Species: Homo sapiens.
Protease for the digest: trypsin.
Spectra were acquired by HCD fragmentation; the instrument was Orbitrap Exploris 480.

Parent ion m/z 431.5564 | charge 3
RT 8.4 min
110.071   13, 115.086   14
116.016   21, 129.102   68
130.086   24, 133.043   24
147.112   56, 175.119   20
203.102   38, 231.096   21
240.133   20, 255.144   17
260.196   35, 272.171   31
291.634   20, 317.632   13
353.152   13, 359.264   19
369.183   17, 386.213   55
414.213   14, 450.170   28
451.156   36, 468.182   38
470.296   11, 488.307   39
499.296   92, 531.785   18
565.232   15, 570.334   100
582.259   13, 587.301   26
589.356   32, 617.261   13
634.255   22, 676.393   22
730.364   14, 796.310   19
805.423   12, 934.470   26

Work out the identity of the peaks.
y1-H2O 129.102
y1-NH3 130.086
y1 147.112
a2 203.102
b2 231.096
y2 260.196
y3 359.264
y4-H2O 470.296
y4 488.307
y9^2 531.785
y10-H2O^2 587.301
y5 589.356
y7 805.423
y8 934.470

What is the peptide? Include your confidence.
TEKEESTEVLK (99%)